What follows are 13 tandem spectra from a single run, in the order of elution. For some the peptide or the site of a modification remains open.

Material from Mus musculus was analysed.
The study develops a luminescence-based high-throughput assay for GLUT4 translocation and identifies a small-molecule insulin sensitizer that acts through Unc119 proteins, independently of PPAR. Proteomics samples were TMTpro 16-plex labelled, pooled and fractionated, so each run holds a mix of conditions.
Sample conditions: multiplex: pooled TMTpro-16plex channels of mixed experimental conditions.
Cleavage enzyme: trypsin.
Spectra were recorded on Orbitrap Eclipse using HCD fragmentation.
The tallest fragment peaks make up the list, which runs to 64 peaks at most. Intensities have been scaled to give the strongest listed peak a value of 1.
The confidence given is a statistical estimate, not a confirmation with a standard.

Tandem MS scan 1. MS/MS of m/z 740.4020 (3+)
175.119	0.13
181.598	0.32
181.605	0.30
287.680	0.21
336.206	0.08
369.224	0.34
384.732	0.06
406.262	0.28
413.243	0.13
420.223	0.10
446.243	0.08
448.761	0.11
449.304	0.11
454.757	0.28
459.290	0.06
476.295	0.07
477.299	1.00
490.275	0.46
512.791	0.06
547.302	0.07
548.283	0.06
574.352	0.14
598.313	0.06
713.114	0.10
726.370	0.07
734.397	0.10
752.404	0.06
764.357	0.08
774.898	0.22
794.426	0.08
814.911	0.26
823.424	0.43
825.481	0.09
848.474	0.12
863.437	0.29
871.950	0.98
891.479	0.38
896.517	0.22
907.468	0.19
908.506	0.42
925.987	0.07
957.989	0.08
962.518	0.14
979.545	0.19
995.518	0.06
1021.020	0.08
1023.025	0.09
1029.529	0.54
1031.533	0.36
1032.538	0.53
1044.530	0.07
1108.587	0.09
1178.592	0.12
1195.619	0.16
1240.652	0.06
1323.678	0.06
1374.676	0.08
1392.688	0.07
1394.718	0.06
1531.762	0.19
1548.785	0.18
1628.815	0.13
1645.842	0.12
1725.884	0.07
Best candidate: (+304.21)-TAPPPGAQSEAPAGSARPPR (confidence 0.99)
Explained intensity: 69% | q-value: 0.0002 | From protein: Polyadenylate-binding protein-interacting protein 1 (Paip1, F6Y616) | Residues: 69-88 | Precursor neutral mass: 2218.184 Da
Fragment assignments:
- y1, 175.12
- y3, 369.22
- b1, 406.26
- internal PPPGA, 420.22
- y9-17^2, 446.24
- a2, 449.30
- y9^2, 454.76
- b2-18, 459.29
- b2, 477.30
- y10^2, 490.28
- internal PPPGAQ, 548.28
- b3, 574.35
- y12^2, 598.31
- y15^2, 726.37
- precursor-18^3, 734.40
- y16^2, 774.90
- y8-17, 794.43
- y17-17^2, 814.91
- y17^2, 823.42
- b6, 825.48
- y18-17^2, 863.44
- y18^2, 871.95
- y9-17, 891.48
- b7, 896.52
- y19^2, 907.47
- y9, 908.51
- b17^2, 925.99
- y10-17, 962.52
- y10, 979.55
- y11, 1108.59
- y12-17, 1178.59
- y12, 1195.62
- b10, 1240.65
- y13, 1323.68
- y14, 1394.72
- y16-17, 1531.76
- y16, 1548.79
- y17-17, 1628.82
- y17, 1645.84

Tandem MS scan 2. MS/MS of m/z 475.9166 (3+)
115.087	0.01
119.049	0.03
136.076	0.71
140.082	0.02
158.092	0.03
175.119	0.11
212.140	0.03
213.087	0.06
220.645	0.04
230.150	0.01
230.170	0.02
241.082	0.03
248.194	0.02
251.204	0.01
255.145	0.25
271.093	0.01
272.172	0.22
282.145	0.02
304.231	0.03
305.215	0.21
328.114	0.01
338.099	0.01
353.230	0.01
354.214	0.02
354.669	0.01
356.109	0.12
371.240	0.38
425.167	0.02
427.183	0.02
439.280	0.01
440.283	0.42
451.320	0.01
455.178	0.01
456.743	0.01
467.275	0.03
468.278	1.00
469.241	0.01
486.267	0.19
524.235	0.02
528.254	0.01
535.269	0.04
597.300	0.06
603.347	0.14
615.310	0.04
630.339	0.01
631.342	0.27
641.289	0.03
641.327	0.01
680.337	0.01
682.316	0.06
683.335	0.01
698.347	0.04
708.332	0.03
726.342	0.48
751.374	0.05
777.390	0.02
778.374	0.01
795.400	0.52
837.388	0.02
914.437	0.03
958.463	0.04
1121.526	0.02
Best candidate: (+304.21)-YYPT(-18.01)EDVPR (confidence 0.90)
Explained intensity: 79% | From protein: Large ribosomal subunit protein eL6 (Rpl6, P47911) | Residues: 123-131 | Precursor neutral mass: 1424.728 Da
Fragment assignments:
- imm. Y, 136.08
- y1-17, 158.09
- y1, 175.12
- internal T(-18.01)E, 213.09
- y2-17, 255.15
- y2, 272.17
- cleaved tag, 305.22
- internal T(-18.01)ED, 328.11
- y3-18, 353.23
- y3-17, 354.21
- y3, 371.24
- internal PT(-18.01)ED, 425.17
- internal T(-18.01)EDV, 427.18
- a1, 440.28
- b1, 468.28
- y4-17, 469.24
- y4, 486.27
- internal PT(-18.01)EDV, 524.24
- y5-18, 597.30
- a2, 603.35
- y5, 615.31
- b2, 631.34
- y6-18, 680.34
- y6, 698.35
- y7-18, 777.39
- y7-17, 778.37
- y7, 795.40
- y8, 958.46

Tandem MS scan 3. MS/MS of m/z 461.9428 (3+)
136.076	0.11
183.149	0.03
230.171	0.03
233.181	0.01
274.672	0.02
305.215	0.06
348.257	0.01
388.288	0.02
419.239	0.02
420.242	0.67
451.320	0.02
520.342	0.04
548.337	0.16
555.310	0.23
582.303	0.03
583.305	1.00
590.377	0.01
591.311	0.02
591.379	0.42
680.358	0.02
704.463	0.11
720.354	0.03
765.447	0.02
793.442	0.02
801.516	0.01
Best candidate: (+304.21)-DYPLAS(-18.01)K(+304.21) (confidence 0.90)
Explained intensity: 87% | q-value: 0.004 | Precursor neutral mass: 1382.807 Da
Fragment assignments:
- imm. Y, 136.08
- cleaved tag, 305.22
- b1, 420.24
- y1, 451.32
- y2, 520.34
- a2, 555.31
- b2, 583.31
- y3, 591.38
- b3, 680.36
- y4, 704.46
- a4, 765.45
- b4, 793.44
- y5, 801.52

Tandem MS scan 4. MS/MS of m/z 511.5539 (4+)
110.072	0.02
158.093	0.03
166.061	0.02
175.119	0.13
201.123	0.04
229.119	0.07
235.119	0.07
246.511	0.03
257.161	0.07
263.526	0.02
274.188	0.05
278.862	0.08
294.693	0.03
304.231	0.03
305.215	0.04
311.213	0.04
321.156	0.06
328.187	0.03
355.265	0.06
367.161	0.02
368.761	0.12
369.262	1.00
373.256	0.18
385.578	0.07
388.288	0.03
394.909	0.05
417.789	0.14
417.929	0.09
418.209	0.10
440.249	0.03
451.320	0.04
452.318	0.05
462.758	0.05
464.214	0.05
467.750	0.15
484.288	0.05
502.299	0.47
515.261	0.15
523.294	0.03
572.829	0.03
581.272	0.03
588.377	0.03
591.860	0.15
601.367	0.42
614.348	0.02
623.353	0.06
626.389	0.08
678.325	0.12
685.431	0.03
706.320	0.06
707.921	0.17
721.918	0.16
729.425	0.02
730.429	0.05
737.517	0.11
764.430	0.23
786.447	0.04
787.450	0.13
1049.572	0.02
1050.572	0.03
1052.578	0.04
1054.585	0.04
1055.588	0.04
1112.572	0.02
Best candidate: (+304.21)-K(+304.21)PPPD(-18.01)GPYVEVVR (confidence 0.85)
Explained intensity: 57% | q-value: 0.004 | From protein: Glutathione S-transferase A4 (Gsta4, P24472) | Residues: 205-217 | Precursor neutral mass: 2042.186 Da
Fragment assignments:
- y1-17, 158.09
- y1, 175.12
- internal VE-28, 201.12
- internal VE, 229.12
- y2-17, 257.16
- y2, 274.19
- cleaved tag, 305.22
- internal VEV, 328.19
- b1^2, 369.26
- y3, 373.26
- b2^2, 417.79
- y4-18, 484.29
- y4, 502.30
- b6^2, 591.86
- y5, 601.37
- b8^2, 721.92
- b1, 737.52
- y6, 764.43
- y10, 1112.57

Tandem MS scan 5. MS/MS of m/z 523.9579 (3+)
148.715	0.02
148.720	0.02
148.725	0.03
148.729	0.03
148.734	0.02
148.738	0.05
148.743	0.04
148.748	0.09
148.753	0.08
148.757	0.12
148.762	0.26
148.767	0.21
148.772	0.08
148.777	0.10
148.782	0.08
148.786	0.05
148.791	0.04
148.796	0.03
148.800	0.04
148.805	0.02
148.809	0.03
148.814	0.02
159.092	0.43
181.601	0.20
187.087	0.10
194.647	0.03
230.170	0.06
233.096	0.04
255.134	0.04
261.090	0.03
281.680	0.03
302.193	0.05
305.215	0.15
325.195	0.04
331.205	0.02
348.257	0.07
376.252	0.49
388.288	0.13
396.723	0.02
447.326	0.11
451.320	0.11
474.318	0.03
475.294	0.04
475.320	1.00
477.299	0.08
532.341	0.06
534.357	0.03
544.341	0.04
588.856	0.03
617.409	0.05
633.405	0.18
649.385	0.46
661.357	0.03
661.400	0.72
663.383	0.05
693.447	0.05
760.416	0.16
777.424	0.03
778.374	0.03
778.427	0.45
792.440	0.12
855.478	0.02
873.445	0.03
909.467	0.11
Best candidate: (+304.21)-AVWMEDT(-18.01)K(+304.21) (confidence 0.60); or (+304.21)-AVWMED(-18.01)TK(+304.21) (confidence 0.30)
Same sequence; the site is what is uncertain.
Precursor neutral mass: 1568.852 Da
Fragment assignments, taking the likeliest candidate:
- imm. W, 159.09
- internal ME-28, 233.10
- internal ME, 261.09
- cleaved tag, 305.22
- y3^2, 325.20
- a1, 348.26
- b1, 376.25
- a2, 447.33
- y1, 451.32
- b2, 475.32
- y2, 534.36
- a3, 633.41
- y3, 649.39
- b3, 661.40
- y4-18, 760.42
- y4, 778.43
- b4, 792.44
- y5, 909.47

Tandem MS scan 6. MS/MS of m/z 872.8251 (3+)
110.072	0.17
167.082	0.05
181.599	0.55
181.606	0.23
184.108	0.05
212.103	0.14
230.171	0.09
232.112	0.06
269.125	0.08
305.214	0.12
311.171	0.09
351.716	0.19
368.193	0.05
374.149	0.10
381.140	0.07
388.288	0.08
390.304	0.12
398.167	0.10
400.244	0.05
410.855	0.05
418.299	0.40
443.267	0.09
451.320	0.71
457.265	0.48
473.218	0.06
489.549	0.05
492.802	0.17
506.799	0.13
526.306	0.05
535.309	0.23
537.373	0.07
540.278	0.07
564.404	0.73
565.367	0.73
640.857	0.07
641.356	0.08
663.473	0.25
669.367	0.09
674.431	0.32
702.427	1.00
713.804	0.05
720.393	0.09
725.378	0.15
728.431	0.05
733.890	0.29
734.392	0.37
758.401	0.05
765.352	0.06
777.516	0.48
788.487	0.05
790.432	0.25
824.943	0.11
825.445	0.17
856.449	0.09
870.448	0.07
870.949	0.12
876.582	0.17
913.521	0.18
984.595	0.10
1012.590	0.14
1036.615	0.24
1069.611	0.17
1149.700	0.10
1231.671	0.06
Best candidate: (+304.21)-IFHPNVGPNGEIC(+57.02)VNVLK(+304.21) selected as M+1 (confidence 0.99)
Explained intensity: 80% | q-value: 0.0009 | Precursor neutral mass: 2615.453 Da (M+1 peak)
Fragment assignments:
- imm. H, 110.07
- internal PN-28, 184.11
- internal PN, 212.10
- internal GPN, 269.13
- cleaved tag, 305.21
- internal PNV, 311.17
- b3^2, 351.72
- internal PNVG, 368.19
- internal C(+57.02)VN, 374.15
- a1, 390.30
- internal PNGE, 398.17
- b4^2, 400.24
- b1, 418.30
- y1, 451.32
- b5^2, 457.27
- internal C(+57.02)VNV, 473.22
- b6^2, 506.80
- b7-18^2, 526.31
- b7^2, 535.31
- a2, 537.37
- y2, 564.40
- b2, 565.37
- b9^2, 640.86
- b9^2 iso1, 641.36
- y3, 663.47
- b10^2, 669.37
- a3, 674.43
- b3, 702.43
- b11-17^2, 725.38
- b11^2, 733.89
- b11^2 iso1, 734.39
- y4, 777.52
- b12^2, 790.43
- b13^2, 870.45
- b13^2 iso1, 870.95
- y5, 876.58
- b5, 913.52
- a6, 984.60
- b6, 1012.59
- y6, 1036.62
- b7, 1069.61
- y7, 1149.70

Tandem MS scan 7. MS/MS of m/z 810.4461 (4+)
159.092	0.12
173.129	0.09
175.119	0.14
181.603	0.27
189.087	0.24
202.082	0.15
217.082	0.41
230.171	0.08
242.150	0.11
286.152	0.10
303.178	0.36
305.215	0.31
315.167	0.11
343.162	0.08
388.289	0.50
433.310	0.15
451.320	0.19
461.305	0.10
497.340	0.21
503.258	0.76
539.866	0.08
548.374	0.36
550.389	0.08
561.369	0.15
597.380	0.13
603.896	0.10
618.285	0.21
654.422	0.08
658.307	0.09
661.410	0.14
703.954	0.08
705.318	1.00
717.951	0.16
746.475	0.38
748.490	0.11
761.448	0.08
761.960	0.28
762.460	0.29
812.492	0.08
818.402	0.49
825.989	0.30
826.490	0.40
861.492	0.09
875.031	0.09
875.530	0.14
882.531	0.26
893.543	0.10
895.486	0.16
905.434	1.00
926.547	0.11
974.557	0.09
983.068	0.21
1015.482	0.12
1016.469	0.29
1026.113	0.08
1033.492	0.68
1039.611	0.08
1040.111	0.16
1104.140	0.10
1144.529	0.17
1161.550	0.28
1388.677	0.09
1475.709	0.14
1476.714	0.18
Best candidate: SEIDNVK(+304.21)K(+304.21)QISNLQQSISDAEQR (confidence 0.99)
Explained intensity: 69% | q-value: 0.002 | From protein: Keratin, type II cytoskeletal 1 (KRT1, P04264) | Residues: 410-432 | Precursor neutral mass: 3237.755 Da
Fragment assignments:
- y1, 175.12
- a2, 189.09
- internal SN, 202.08
- b2, 217.08
- internal QI, 242.15
- y2-17, 286.15
- y2, 303.18
- cleaved tag, 305.22
- internal ISN, 315.17
- internal IDN, 343.16
- y4, 503.26
- internal K(+304.21)Q, 561.37
- y5, 618.29
- b6, 658.31
- y6, 705.32
- internal DNVK(+304.21), 761.45
- b8^2, 761.96
- b8^2 iso1, 762.46
- y7, 818.40
- b9^2, 825.99
- b9^2 iso1, 826.49
- b10^2, 882.53
- y8, 905.43
- b12-17^2, 974.56
- b12^2, 983.07
- y9-18, 1015.48
- y9-17, 1016.47
- y9, 1033.49
- b13^2, 1039.61
- b13^2 iso1, 1040.11
- y10-17, 1144.53
- y10, 1161.55
- y12, 1388.68
- y13, 1475.71
- y13 iso1, 1476.71

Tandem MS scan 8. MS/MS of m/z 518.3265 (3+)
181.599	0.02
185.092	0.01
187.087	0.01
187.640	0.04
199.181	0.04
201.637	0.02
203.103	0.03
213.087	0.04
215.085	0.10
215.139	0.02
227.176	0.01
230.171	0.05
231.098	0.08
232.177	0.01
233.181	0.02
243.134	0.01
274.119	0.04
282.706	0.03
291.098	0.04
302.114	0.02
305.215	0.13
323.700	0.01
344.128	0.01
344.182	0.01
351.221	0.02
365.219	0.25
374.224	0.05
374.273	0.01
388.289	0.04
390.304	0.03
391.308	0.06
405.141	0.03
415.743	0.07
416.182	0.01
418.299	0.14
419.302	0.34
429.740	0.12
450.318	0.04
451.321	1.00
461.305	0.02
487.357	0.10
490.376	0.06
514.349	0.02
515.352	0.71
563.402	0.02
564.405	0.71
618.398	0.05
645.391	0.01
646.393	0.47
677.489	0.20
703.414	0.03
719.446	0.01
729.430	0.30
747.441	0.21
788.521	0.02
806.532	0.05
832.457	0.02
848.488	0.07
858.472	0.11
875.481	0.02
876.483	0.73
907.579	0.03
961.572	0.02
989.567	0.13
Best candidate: (+304.21)-PLMTELLK(+304.21) (confidence 0.99)
Explained intensity: 75% | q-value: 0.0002 | Precursor neutral mass: 1551.958 Da
Fragment assignments:
- internal LL-28, 199.18
- internal TE-28, 203.10
- internal TE-18, 213.09
- internal EL-28, 215.14
- internal LL, 227.18
- internal TE, 231.10
- internal EL, 243.13
- y2^2, 282.71
- cleaved tag, 305.22
- internal TEL, 344.18
- a1, 374.27
- y1, 451.32
- a2, 487.36
- b2, 515.35
- y2, 564.41
- a3, 618.40
- b3, 646.39
- y3, 677.49
- a4, 719.45
- b4-18, 729.43
- b4, 747.44
- y4-18, 788.52
- y4, 806.53
- a5, 848.49
- b5-18, 858.47
- b5, 876.48
- y5, 907.58
- a6, 961.57
- b6, 989.57

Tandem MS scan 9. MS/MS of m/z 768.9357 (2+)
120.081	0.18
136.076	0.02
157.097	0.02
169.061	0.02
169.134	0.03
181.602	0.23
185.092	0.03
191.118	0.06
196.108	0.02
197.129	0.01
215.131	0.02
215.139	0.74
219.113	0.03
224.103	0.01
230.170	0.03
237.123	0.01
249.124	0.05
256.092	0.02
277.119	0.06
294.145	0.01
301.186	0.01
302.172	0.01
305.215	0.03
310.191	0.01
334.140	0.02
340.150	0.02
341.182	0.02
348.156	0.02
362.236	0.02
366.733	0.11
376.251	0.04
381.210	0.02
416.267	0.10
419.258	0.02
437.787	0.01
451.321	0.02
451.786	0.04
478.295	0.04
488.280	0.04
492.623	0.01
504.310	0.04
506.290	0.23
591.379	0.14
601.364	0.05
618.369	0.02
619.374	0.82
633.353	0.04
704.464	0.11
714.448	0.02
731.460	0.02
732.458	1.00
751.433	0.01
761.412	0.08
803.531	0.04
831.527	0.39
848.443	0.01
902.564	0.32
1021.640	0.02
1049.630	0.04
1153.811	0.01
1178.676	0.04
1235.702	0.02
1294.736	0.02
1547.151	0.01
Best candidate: (+304.21)-GGSLIVAFEGSPV (confidence 0.99)
Explained intensity: 81% | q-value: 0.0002 | From protein: Destrin (Dstn, Q9R0P5) | Residues: 153-165 | Precursor neutral mass: 1535.857 Da
Fragment assignments:
- imm. F, 120.08
- internal SP-28, 157.10
- internal SP, 185.09
- internal AF-28, 191.12
- y2-18, 197.13
- y2, 215.14
- internal AF, 219.11
- internal FE-28, 249.12
- internal FE, 277.12
- y3, 302.17
- cleaved tag, 305.22
- internal FEG, 334.14
- y4-18, 341.18
- internal AFE, 348.16
- b1, 362.24
- b2, 419.26
- a3, 478.30
- b3-18, 488.28
- b3, 506.29
- a4, 591.38
- b4-18, 601.36
- b4, 619.37
- a5, 704.46
- b5-18, 714.45
- b5, 732.46
- a6, 803.53
- b6, 831.53
- b7, 902.56
- a8, 1021.64
- b8, 1049.63
- b9, 1178.68
- b10, 1235.70

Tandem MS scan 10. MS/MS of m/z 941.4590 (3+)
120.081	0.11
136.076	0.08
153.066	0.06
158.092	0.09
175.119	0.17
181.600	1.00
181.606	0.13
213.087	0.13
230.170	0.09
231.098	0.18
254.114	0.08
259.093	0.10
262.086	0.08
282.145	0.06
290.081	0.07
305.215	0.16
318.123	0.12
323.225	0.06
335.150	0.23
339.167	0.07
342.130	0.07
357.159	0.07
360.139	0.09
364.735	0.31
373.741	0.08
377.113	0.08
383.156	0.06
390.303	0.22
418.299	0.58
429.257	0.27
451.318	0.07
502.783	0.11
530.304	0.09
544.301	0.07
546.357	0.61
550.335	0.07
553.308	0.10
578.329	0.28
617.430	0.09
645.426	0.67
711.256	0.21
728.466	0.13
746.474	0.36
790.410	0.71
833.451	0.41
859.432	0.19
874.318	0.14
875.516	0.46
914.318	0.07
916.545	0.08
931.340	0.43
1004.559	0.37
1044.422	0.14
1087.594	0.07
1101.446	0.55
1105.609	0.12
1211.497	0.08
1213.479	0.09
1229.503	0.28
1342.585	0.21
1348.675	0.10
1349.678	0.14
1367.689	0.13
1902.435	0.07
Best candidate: (+304.21)-IQVTEETC(+57.02)TILQGLGYSC(+57.02)EC(+57.02)R selected as M+1 (confidence 0.99)
Explained intensity: 61% | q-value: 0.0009 | Precursor neutral mass: 2821.355 Da (M+1 peak)
Fragment assignments:
- imm. Y, 136.08
- y1-17, 158.09
- y1, 175.12
- internal TE-18, 213.09
- internal TE, 231.10
- internal EE, 259.09
- internal TC(+57.02), 262.09
- internal C(+57.02)E, 290.08
- cleaved tag, 305.22
- y2-17, 318.12
- y2, 335.15
- internal TEE-18, 342.13
- internal TEE, 360.14
- internal SC(+57.02)E, 377.11
- a1, 390.30
- b1, 418.30
- b2, 546.36
- a3, 617.43
- b3, 645.43
- y5, 711.26
- b4-18, 728.47
- b4, 746.47
- y6, 874.32
- b5, 875.52
- y7-17, 914.32
- y7, 931.34
- b6, 1004.56
- y8, 1044.42
- b7-18, 1087.59
- y9, 1101.45
- b7, 1105.61
- y10-18, 1211.50
- y10, 1229.50
- y11, 1342.59
- b9-18, 1348.68
- b9-18 iso1, 1349.68

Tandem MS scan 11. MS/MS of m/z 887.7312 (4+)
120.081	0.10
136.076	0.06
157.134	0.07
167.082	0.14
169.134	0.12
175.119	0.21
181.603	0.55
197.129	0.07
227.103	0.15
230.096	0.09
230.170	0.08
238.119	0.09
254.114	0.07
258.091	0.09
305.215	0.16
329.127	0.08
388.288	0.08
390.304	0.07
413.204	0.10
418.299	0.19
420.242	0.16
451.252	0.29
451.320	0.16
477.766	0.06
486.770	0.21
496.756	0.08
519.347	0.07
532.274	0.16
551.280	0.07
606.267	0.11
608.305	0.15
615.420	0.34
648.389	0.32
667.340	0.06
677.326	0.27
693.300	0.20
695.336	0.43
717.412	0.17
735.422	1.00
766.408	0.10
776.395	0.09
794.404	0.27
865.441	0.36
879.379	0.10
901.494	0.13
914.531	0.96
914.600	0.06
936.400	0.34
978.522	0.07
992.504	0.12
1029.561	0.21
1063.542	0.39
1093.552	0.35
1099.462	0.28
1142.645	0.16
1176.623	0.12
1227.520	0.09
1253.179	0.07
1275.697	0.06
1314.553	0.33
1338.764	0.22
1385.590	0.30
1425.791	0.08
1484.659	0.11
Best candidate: (+304.21)-DMGSVALDPEAGK(+304.21)GNASPVLDPSDLILTR selected as M+1 (confidence 0.98)
Explained intensity: 39% | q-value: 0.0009 | From protein: GPN-loop GTPase 1 (Gpn1, Q8VCE2) | Residues: 298-326 | Precursor neutral mass: 3546.896 Da (M+1 peak)
Fragment assignments:
- y1, 175.12
- cleaved tag, 305.22
- internal LDPS, 413.20
- b1, 420.24
- b2, 551.28
- b3, 608.31
- y5, 615.42
- a4, 667.34
- b4-18, 677.33
- b4, 695.34
- a5, 766.41
- b5-18, 776.40
- b5, 794.40
- b6, 865.44
- y8, 914.53
- b7, 978.52
- y9, 1029.56
- b8, 1093.55
- y10, 1142.65
- y12, 1338.76
- y13, 1425.79

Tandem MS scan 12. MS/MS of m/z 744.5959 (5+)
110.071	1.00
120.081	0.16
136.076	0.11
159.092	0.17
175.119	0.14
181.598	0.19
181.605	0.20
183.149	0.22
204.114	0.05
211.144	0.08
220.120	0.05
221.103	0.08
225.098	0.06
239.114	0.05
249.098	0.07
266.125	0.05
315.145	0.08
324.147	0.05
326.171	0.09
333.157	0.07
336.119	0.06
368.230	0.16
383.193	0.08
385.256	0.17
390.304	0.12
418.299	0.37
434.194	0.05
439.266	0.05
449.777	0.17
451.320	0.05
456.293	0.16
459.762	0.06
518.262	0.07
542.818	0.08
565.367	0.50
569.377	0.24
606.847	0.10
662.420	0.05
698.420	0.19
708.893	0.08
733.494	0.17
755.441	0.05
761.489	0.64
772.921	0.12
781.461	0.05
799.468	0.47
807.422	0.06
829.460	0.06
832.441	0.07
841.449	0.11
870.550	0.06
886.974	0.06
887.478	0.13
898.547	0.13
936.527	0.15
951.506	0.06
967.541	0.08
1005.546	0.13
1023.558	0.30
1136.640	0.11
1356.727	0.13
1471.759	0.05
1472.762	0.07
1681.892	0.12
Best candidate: (+304.21)-IFPVHWQFGQLDQHPIDGYLSHTELAPLR (confidence 0.99)
Explained intensity: 90% | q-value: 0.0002 | From protein: SPARC (Sparc, P07214) | Residues: 227-255 | Precursor neutral mass: 3717.943 Da
Fragment assignments:
- imm. H, 110.07
- imm. F, 120.08
- imm. Y, 136.08
- imm. W, 159.09
- y1, 175.12
- internal PI-28, 183.15
- internal PI, 211.14
- internal HT-18, 221.10
- internal SH, 225.10
- internal HT, 239.11
- internal QH, 266.13
- internal WQ, 315.15
- internal HW, 324.15
- internal PID, 326.17
- internal QFG, 333.16
- internal DGY, 336.12
- y3-17, 368.23
- internal PIDG, 383.19
- y3, 385.26
- a1, 390.30
- b1, 418.30
- y4-17, 439.27
- b5^2, 449.78
- y4, 456.29
- y8-18^2, 459.76
- b6^2, 542.82
- b2, 565.37
- y5, 569.38
- b7^2, 606.85
- b3, 662.42
- y6, 698.42
- b9^2, 708.89
- a4, 733.49
- b4, 761.49
- b10^2, 772.92
- y7-18, 781.46
- y7, 799.47
- b18^3, 807.42
- b11^2, 829.46
- y15-18^2, 832.44
- y15^2, 841.45
- a5, 870.55
- b12^2, 886.97
- b12^2 iso1, 887.48
- b5, 898.55
- y8, 936.53
- y9-18, 1005.55
- y9, 1023.56
- y10, 1136.64
- y12, 1356.73
- y13, 1471.76
- y13 iso1, 1472.76
- y15, 1681.89

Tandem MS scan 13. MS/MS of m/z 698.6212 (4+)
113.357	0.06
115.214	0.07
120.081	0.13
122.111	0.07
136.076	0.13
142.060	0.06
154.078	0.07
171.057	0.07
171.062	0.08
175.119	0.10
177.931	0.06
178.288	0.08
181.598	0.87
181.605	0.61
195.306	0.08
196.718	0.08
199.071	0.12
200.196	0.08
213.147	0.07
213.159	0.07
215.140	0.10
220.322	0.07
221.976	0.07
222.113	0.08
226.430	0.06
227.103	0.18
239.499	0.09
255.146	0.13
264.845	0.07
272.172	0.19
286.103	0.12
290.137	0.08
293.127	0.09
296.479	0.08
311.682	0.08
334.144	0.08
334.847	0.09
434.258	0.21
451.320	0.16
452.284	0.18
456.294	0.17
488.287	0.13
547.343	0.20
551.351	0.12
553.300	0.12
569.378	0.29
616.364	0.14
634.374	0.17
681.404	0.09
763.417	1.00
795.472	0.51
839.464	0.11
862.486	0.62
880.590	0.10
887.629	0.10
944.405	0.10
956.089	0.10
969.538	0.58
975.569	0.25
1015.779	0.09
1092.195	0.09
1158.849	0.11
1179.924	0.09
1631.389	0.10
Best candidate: (+304.21)-ELSEVLETEASESISSPELALPR selected as M+1 (confidence 0.99)
Explained intensity: 46% | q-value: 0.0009 | From protein: Cell division cycle-associated protein 3 (Cdca3, Q99M54) | Residues: 91-113 | Precursor neutral mass: 2790.456 Da (M+1 peak)
Fragment assignments:
- y1, 175.12
- internal VL, 213.16
- internal PE, 227.10
- y2-17, 255.15
- y2, 272.17
- b1, 434.26
- y4, 456.29
- b2, 547.34
- y5, 569.38
- b3-18, 616.36
- b3, 634.37
- b4, 763.42
- y7, 795.47
- b5, 862.49
- y9, 969.54
- b6, 975.57